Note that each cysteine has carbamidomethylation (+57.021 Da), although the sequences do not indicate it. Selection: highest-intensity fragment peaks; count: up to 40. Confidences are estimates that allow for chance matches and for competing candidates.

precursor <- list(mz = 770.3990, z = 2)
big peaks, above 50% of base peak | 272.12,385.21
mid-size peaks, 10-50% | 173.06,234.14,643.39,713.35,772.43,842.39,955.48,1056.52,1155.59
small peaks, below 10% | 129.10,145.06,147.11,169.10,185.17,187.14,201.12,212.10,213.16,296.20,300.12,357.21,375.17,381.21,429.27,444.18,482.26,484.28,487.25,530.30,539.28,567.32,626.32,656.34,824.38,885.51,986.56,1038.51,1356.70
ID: (+43.01)-EVLVTIESSGTFSK (probable, 90%)
Modifications: carbamylation on the N-terminus; Elemental formula: C67H110N16O25; Monoisotopic mass: 1538.7828 Da; Matched intensity: 79%; Bond coverage: 13 of 13; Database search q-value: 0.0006; Source protein: Pregnancy zone protein (Pzp, Q61838); Observed mass: 1538.783 Da; Stretches of unproven order: none
Assignments: 129.10 y1-H2O+, 145.06 a1+, 147.11 y1+, 173.06 b1+, 185.17 internal-VL-CO, 201.12 internal-VT, 213.16 internal-VL, 234.14 y2+, 272.12 b2+, 357.21 a3+, 381.21 y3+, 385.21 b3+, 482.26 y4+, 484.28 b4+, 539.28 y5+, 626.32 y6+, 713.35 y7+, 824.38 y8-H2O+, 842.39 y8+, 955.48 y9+, 1038.51 y10-H2O+, 1056.52 y10+, 1155.59 y11+

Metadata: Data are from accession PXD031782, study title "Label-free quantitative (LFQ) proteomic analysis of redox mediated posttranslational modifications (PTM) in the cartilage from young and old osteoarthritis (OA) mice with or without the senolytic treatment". Species of origin: Mus musculus. The peptides result from digestion with trypsin. The peptides were measured on Q Exactive HF.